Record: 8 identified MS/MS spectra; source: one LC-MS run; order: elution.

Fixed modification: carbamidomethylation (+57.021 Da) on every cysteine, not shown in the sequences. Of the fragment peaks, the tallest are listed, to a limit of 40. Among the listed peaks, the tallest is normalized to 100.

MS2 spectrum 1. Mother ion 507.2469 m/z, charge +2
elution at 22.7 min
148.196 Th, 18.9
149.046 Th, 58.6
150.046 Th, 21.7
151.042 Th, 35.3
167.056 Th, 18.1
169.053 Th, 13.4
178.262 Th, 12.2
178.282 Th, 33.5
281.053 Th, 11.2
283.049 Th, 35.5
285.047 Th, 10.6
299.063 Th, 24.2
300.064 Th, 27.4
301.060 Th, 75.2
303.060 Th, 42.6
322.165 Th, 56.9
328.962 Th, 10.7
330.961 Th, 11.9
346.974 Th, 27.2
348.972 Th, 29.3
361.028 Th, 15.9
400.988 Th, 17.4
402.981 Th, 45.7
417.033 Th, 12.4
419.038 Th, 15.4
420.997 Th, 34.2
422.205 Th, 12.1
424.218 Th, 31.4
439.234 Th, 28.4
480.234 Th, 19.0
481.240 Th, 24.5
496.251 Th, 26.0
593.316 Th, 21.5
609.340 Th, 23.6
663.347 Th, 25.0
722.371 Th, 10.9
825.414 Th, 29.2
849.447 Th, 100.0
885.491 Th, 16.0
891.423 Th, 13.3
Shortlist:
1) STSEIGTRY (0.99)
Mods: none
Precursor mass error: -3.2 ppm
Matched intensity: 35%
Residues the ladder does not order: S1-T2
Fragment assignments:
- c(8), 849.447
- z(2), 322.165
- z(3)+H, 424.218
- y(7), 825.414
- y(3), 439.234
- y(4), 496.251
- z(4)+H, 481.240
- y(5), 609.340
- z(5), 593.316
- z(4), 480.234
- y(3)-NH3, 422.205
- z(6), 722.371

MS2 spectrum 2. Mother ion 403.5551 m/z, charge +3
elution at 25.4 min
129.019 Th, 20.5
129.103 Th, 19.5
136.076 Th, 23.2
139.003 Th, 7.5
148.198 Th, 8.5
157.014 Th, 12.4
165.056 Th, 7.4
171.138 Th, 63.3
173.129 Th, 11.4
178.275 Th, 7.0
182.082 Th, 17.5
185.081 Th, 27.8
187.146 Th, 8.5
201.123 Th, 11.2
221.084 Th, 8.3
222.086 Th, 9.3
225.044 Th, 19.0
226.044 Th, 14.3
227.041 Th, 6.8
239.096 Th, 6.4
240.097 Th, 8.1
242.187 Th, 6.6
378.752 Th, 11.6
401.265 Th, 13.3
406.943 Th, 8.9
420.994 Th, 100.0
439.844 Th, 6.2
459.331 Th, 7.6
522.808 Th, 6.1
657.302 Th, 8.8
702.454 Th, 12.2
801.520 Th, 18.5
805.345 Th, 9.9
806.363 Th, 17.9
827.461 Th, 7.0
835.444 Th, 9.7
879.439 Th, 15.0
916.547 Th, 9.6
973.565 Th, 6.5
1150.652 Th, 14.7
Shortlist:
1) VTIKKDVDGAY (0.99)
Mods: none
Precursor mass error: -1.1 ppm
Matched intensity: 25%
Residues the ladder does not order: V1-T2, K5-D6
Fragment assignments:
- immonium Y, 136.076
- c(7), 801.520
- y(1), 182.082
- z(8), 879.439
- c(7)^2, 401.265
- c(6), 702.454
- a(2), 173.129
- b(2), 201.123
- c(8), 916.547
- c(4), 459.331
- c(9), 973.565
- c(10)^2, 522.808

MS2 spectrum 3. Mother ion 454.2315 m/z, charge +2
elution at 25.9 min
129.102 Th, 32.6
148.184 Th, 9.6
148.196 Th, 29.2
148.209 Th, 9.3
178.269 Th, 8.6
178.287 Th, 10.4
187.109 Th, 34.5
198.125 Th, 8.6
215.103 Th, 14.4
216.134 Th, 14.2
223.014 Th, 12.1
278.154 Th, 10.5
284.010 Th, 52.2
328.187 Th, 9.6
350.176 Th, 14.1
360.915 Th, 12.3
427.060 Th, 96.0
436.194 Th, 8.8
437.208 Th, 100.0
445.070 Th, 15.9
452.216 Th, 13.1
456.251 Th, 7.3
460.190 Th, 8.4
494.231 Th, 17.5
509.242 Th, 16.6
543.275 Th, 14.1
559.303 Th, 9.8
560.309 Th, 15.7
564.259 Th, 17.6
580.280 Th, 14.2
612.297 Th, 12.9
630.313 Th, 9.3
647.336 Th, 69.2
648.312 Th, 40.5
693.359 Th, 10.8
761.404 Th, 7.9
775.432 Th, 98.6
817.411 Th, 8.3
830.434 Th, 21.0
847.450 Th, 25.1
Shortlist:
1) DVIAGSSKM (0.99)
Mods: none
Precursor mass error: +0.4 ppm
Matched intensity: 57%
Residues the ladder does not order: D1-V2
Fragment assignments:
- z(4)+H, 437.208
- c(8), 775.432
- c(7), 647.336
- a(2), 187.109
- z(6), 564.259
- z(5)+H, 494.231
- y(5), 509.242
- c(6), 560.309
- b(2), 215.103
- internal SK, 216.134
- y(6), 580.280
- z(3)+H, 350.176
- b(6), 543.275
- y(4), 452.216
- b(7)-H2O, 612.297
- y(7), 693.359
- y(2), 278.154
- b(3), 328.187
- b(7), 630.313
- z(4), 436.194
- internal SK-H2O, 198.125
- b(5), 456.251

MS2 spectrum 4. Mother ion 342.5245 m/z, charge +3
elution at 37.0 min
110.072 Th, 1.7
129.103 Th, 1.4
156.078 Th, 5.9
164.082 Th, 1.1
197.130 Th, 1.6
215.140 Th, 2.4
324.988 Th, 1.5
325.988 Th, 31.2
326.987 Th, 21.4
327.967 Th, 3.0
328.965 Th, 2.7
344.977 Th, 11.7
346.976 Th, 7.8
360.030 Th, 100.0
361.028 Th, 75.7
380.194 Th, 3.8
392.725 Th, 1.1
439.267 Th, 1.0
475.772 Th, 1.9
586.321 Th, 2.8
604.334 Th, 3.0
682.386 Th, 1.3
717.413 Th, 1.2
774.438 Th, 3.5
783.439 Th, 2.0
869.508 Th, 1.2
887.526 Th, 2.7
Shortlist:
1) EITDKLGLH (0.90)
Mods: none
Precursor mass error: -3.5 ppm
Matched intensity: 8%
Residues the ladder does not order: E1-I2, D4-K5
Fragment assignments:
- y(1), 156.078
- c(7), 774.438
- c(5), 604.334
- c(8), 887.526
- a(2), 215.140
- y(7), 783.439
- immonium H, 110.072
- y(6), 682.386
- c(6), 717.413
- y(4), 439.267

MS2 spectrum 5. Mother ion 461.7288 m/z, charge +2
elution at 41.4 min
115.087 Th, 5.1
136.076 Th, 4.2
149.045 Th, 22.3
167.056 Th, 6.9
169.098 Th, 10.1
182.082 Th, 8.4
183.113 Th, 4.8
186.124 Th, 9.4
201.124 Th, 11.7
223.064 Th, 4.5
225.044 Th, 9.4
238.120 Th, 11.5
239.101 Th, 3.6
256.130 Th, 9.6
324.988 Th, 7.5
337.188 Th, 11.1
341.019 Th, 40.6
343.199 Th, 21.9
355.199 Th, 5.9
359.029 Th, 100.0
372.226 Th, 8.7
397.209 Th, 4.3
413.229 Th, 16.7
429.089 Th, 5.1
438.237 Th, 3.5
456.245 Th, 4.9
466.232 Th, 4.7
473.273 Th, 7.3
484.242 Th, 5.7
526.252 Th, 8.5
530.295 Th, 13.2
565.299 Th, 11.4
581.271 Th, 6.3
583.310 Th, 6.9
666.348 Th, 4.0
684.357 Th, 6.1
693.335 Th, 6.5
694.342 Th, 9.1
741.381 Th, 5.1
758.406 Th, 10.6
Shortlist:
1) EVPASVTGY (0.90)
2) APEVSVTGY (0.05)
Mods: none
Precursor mass error: -1.4 ppm
Matched intensity: 40%
Residues the ladder does not order: E1-V2
Fragment assignments for the first candidate:
- c(3), 343.199
- c(4)-H, 413.229
- a(2), 201.124
- internal PAS-H2O, 238.120
- b(6)-H2O, 565.299
- c(8), 758.406
- internal PAS, 256.130
- y(7), 694.342
- y(5), 526.252
- y(1), 182.082
- b(6), 583.310
- z(6), 581.271
- b(7), 684.357
- internal VPAS, 355.199
- b(5), 484.242
- b(8), 741.381
- a(5), 456.245
- b(5)-H2O, 466.232
- b(4), 397.209
- immonium Y, 136.076
- b(7)-H2O, 666.348
- y(2), 239.101

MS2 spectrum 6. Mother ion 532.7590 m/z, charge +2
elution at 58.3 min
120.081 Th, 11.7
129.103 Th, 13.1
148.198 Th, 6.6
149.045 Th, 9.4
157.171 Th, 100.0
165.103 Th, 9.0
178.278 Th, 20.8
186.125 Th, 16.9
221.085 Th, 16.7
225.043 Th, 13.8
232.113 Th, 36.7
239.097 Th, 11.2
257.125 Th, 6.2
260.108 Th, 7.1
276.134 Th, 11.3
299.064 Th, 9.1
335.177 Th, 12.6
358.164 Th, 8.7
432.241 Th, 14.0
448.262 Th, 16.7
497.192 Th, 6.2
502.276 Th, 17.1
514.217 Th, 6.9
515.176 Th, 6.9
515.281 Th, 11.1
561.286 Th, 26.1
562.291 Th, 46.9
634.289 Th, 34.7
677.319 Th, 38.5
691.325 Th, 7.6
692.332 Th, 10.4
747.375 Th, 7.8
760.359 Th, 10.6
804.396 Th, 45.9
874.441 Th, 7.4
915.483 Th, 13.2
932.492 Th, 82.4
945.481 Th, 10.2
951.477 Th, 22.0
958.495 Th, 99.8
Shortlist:
1) CVIDEIGKM (0.99)
Mods: only the fixed ones
Precursor mass error: -0.7 ppm
Matched intensity: 45%
Residues the ladder does not order: C1-V2
Fragment assignments:
- c(8), 932.492
- z(5)+H, 562.291
- c(7), 804.396
- z(6)+H, 677.319
- a(2), 232.113
- c(5), 634.289
- z(5), 561.286
- y(4), 448.262
- z(4), 432.241
- y(3), 335.177
- y(6), 692.332
- internal IDE, 358.164
- c(6), 747.375
- b(2), 260.108

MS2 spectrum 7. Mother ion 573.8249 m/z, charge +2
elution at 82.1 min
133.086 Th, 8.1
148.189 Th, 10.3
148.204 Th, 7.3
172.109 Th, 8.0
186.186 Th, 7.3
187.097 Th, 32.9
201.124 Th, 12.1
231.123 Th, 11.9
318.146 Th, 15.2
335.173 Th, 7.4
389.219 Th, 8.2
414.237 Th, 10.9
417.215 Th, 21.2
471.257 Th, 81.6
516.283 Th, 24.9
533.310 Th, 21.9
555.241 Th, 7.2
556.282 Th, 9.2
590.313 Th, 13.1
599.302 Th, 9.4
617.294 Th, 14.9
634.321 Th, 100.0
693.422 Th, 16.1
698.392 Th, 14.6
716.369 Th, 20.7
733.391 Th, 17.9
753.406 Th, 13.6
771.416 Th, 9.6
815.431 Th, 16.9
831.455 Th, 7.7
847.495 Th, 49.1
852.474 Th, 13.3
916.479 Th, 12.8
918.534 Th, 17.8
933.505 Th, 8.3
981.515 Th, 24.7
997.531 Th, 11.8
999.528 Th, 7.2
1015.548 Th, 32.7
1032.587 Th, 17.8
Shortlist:
1) EVAPGYVVTVL (0.99)
Mods: none
Precursor mass error: +1.8 ppm
Matched intensity: 65%
Residues the ladder does not order: E1-V2
Fragment assignments:
- c(6), 634.321
- c(5), 471.257
- y(8), 847.495
- b(10), 1015.548
- internal PGYVV, 516.283
- internal PGYV, 417.215
- b(7), 716.369
- c(7), 733.391
- y(9), 918.534
- b(8), 815.431
- y(6), 693.422
- internal PGY, 318.146
- b(6), 617.294
- b(9), 916.479
- a(2), 201.124
- b(10)-H2O, 997.531
- c(4), 414.237
- c(9), 933.505
- c(8)-H, 831.455

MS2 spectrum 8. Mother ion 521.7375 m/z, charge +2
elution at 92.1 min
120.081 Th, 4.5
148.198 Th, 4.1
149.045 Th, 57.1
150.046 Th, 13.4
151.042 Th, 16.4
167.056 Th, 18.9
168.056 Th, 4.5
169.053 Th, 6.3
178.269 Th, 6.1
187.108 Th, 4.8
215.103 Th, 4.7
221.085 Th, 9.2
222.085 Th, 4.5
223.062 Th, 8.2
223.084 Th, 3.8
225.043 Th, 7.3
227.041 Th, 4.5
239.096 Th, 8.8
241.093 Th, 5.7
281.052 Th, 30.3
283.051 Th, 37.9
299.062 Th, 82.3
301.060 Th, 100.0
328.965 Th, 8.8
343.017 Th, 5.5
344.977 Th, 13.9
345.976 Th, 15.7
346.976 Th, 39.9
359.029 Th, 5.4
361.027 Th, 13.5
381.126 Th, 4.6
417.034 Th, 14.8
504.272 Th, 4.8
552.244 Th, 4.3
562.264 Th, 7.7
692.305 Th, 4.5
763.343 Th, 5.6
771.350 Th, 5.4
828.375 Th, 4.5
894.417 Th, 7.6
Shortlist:
1) DVIGCFANF (0.90)
Mods: only the fixed ones
Precursor mass error: +1.4 ppm
Matched intensity: 7%
Residues the ladder does not order: D1-V2, I3-C5
Fragment assignments:
- c(5), 562.264
- c(8), 894.417
- b(7), 763.343
- a(2), 187.108
- b(2), 215.103
- b(6), 692.305
- immonium F, 120.081
- y(7), 828.375

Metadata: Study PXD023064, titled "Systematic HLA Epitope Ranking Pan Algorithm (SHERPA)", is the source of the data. Sampled organism(s): Homo sapiens. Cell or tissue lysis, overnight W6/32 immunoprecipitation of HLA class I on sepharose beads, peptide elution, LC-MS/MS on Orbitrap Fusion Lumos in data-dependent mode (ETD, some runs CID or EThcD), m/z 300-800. Measurement was carried out with no protease digestion. Mass spectrometer Orbitrap Fusion Lumos, fragmentation EThcD.